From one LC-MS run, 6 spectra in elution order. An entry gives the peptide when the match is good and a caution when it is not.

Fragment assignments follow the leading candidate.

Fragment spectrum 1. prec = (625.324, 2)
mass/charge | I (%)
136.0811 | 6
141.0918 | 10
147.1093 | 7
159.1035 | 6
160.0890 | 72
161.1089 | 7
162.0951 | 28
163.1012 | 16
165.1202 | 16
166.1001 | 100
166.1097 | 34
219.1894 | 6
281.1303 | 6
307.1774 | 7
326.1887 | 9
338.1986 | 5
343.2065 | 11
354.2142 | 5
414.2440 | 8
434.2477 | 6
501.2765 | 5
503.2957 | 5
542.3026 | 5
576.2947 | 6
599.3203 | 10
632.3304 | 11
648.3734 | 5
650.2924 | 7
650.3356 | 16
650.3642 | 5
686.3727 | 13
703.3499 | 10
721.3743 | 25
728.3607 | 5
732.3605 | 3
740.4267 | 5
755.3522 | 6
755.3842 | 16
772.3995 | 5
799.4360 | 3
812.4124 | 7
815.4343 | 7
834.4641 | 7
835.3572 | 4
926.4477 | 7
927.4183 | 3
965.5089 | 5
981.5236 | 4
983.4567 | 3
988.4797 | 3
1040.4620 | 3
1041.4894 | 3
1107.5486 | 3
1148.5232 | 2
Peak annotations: no ion series assigned
Proposed sequence: none found

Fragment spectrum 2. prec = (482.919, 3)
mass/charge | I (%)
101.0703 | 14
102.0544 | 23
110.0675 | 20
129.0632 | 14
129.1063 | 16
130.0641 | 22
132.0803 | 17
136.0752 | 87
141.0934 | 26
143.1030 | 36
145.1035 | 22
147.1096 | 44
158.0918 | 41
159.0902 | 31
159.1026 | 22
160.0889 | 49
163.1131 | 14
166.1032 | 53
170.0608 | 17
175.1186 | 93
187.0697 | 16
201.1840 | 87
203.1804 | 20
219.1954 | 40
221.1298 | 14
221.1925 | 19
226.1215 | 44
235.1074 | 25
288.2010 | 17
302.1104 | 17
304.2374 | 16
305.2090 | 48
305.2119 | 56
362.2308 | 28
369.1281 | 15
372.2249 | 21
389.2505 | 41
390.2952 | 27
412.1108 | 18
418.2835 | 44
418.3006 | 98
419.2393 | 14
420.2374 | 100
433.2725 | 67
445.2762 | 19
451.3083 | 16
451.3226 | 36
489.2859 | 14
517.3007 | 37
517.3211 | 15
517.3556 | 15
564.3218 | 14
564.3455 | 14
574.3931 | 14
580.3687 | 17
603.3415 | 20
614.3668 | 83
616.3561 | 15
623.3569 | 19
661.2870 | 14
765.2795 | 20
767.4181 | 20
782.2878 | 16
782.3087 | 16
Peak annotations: y1 +R at 175.1186; y2 +L at 288.2010; y3 +T at 389.2505; y5 +SF at 623.3569; y7 +GS at 767.4181; b1 +[iTRAQ8plex]-Q at 433.2725; b2 +M at 564.3218; y1-NH3 at 158.0918; y3-NH3 at 372.2249; immonium Q at 101.0703; whole tag at 305.2119
Proposed sequence: [iTRAQ8plex]-QMDGSSFTLR with an M+1 precursor
Probability correct: 85%

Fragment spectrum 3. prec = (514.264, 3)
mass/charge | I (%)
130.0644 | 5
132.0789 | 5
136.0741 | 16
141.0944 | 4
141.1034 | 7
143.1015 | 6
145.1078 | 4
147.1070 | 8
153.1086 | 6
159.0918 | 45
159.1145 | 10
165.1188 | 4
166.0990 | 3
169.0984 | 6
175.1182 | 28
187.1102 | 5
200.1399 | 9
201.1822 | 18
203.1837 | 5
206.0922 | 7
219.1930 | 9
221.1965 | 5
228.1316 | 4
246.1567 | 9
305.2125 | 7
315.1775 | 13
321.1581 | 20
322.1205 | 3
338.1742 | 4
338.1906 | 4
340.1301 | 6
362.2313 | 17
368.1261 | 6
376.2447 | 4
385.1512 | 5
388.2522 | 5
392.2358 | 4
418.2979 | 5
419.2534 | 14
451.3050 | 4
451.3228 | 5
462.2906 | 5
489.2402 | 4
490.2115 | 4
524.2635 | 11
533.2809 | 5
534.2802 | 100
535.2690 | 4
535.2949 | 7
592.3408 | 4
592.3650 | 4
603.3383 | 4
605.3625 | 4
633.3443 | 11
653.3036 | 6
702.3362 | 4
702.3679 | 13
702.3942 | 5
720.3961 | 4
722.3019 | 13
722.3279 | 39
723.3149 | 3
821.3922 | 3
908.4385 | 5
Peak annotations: no ion series assigned
Proposed sequence: not identified

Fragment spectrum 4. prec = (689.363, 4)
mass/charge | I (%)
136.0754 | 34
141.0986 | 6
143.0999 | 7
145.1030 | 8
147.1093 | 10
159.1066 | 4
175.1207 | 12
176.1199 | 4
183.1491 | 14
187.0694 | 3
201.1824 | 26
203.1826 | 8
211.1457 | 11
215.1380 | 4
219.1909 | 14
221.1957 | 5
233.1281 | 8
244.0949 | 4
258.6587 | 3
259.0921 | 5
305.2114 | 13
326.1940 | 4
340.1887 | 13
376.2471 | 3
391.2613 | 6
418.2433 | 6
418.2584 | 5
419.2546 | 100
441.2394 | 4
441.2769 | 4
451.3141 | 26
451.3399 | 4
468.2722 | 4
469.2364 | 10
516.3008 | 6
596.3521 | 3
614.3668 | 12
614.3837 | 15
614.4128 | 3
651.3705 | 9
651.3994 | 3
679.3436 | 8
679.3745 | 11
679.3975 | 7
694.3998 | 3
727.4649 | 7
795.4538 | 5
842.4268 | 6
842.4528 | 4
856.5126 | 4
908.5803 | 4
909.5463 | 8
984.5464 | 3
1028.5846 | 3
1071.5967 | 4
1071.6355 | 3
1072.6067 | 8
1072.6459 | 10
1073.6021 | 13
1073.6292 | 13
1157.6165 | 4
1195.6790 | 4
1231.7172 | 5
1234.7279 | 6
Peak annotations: no ion series assigned
Proposed sequence: unknown

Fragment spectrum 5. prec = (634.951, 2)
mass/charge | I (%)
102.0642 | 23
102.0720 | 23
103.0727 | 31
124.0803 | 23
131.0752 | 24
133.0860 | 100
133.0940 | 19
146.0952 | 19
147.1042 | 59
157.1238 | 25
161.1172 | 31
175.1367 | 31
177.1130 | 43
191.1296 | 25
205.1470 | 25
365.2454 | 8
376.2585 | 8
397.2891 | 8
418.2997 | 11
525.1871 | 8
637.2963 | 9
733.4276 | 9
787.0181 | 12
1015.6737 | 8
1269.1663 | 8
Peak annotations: no ion series assigned
Proposed sequence: not identified

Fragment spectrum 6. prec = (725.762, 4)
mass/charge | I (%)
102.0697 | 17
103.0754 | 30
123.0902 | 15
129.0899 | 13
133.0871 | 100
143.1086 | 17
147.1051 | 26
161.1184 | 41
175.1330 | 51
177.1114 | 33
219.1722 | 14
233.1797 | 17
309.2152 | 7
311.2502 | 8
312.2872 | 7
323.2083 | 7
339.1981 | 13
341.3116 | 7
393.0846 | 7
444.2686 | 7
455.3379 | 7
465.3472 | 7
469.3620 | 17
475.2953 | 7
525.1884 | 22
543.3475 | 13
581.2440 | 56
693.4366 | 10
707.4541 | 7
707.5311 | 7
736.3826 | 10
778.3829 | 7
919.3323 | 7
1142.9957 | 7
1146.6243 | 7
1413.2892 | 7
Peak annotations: no ion series assigned
Proposed sequence: unassigned

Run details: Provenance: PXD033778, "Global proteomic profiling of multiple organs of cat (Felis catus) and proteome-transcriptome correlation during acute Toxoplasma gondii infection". Sample species: Felis catus. Recorded for this sample: time: 7 days post-infection. Protein digestion was performed with trypsin. For these measurements the instrument was TripleTOF 5600.